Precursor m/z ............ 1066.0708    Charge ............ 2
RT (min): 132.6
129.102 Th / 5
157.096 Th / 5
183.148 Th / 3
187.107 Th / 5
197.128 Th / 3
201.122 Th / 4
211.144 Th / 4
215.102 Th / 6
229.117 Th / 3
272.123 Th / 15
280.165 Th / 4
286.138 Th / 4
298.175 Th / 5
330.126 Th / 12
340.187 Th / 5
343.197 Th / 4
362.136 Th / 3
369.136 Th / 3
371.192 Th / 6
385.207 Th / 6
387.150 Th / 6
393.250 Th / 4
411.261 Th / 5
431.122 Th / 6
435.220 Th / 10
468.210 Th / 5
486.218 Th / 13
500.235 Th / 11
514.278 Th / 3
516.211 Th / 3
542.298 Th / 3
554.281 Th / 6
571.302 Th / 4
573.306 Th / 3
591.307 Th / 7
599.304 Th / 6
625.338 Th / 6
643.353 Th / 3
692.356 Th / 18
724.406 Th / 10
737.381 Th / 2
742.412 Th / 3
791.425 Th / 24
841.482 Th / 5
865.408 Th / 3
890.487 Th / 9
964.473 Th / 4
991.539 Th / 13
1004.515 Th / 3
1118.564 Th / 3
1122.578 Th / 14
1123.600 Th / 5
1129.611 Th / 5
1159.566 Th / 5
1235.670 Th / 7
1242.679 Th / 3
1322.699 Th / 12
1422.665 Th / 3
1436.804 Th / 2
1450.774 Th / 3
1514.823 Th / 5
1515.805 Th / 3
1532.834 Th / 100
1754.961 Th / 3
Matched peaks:
- 435.220: y5
- 591.307: y7 +GV
- 692.356: y8 +T
- 791.425: y9 +V
- 890.487: y10 +V
- 991.539: y11 +T
- 1122.578: y12 +M
- 1235.670: y13 +I
- 1322.699: y14 +S
- 1532.834: y16 +PL
- 157.096: b2 +GV
- 272.123: b3 +D
- 371.192: b4 +V
- 486.218: b5 +D
- 599.304: b6 +I
- 187.107: y2-NH3
- 1514.823: y16-H2O
- 1515.805: y16-NH3
- 468.210: b5-H2O
- 129.102: a2
- 343.197: a4
- 183.148: int(IP-CO)
- 201.122: int(LS)
- 211.144: int(IP)
- 215.102: int(VD)
- 229.117: int(DI)
- 280.165: int(PLS-H2O)
- 298.175: int(PLS)
- 330.126: int(DVD)
- 411.261: int(IPLS)
- 542.298: int(PLSIM)
Putative IDs:
- GVDVDIPLSIMTVVTGVSGSGK (very high)
Modifications: none
Precursor error: +1.3 ppm
Matched intensity: 70%
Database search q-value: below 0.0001
Observed mass: 2130.127 Da
Order taken from the database: G1-V2, P7-L8, G16-V17, S18-K22

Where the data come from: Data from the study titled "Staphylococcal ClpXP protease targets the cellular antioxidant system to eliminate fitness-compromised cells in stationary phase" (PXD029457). Taxonomy: Staphylococcus aureus. Proteins were proteolysed with trypsin. The spectra were recorded on Orbitrap Fusion Lumos.